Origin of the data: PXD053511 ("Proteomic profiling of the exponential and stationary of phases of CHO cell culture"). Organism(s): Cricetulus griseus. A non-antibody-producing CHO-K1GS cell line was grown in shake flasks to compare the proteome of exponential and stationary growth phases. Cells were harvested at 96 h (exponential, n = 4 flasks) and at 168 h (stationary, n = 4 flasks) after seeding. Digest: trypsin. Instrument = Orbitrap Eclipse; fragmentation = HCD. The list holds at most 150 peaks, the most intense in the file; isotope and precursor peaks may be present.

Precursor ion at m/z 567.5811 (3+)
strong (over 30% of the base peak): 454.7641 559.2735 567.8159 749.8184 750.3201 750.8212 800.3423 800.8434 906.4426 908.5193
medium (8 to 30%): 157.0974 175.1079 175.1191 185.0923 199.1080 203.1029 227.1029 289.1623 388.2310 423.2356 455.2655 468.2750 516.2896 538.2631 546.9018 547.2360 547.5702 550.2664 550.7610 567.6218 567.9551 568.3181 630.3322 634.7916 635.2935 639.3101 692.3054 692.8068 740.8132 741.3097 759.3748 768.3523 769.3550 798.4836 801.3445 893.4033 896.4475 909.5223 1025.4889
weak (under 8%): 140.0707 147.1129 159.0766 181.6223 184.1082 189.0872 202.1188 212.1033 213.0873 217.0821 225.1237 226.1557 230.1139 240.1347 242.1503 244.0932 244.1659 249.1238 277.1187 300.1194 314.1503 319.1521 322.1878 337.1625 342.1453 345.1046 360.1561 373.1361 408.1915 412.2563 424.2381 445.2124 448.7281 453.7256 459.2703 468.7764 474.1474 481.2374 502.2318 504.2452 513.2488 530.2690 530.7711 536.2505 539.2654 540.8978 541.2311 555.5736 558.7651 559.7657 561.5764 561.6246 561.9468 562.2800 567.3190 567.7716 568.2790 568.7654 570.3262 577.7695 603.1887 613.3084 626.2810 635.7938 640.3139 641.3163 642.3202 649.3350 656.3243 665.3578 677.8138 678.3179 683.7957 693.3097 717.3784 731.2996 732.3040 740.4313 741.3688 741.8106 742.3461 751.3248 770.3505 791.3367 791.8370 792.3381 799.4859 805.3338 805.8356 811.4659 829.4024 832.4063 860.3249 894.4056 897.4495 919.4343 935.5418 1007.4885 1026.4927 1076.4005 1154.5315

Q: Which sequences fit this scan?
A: TTDDNEEKETDTFR - very high

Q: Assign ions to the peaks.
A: y12 2+ at 749.8184, y12 2+ 13C at 750.3201, y13 2+ at 800.3423, y12 2+ 13C2 at 750.8212, y13 2+ 13C at 800.8434, a2 at 175.1079, y6 at 768.3523, y11 2+ at 692.3054, y5 at 639.3101, b2 at 203.1029, y11 2+ 13C at 692.8068, y10 2+ at 634.7916, y3 at 423.2356, y13 2+ 13C2 at 801.3445, y7 at 896.4475, y10 2+ 13C at 635.2935, y4 at 538.2631, b2-H2O at 185.0923, y12-NH3 2+ at 741.3097, y1 at 175.1191, y6 13C at 769.3550, y8 at 1025.4889, y12-H2O 2+ at 740.8132, y8-H2O at 1007.4885, y12-NH3 2+ 13C at 741.8106, y13-H2O 2+ at 791.3367, y11 2+ 13C2 at 693.3097, y13-H2O 2+ 13C at 791.8370, y7 13C at 897.4495, y13-H2O 2+ 13C2 at 792.3381, y8 13C at 1026.4927, y5 13C at 640.3139, y11-NH3 2+ at 683.7957, int NE at 244.0932, y12 2+ 13C3 at 751.3248, y8 2+ at 513.2488, precursor-H2O 3+ at 561.5764, y10 2+ 13C2 at 635.7938, y7 2+ at 448.7281, y8-H2O 2+ at 504.2452, int DDNE at 474.1474, y3 13C at 424.2381, int TD at 217.0821, y9 2+ at 577.7695, y4 13C at 539.2654, y2 at 322.1878, b3-H2O at 300.1194, y9 at 1154.5315, int TD-CO at 189.0872, int DDN at 345.1046, int NEE at 373.1361, int TF at 249.1238, y10-NH3 2+ at 626.2810

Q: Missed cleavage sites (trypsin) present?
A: The missed-cleavage count is 1, with no cut after K8.

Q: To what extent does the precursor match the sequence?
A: Theoretical m/z = 567.5797, thus error = +2.4 ppm.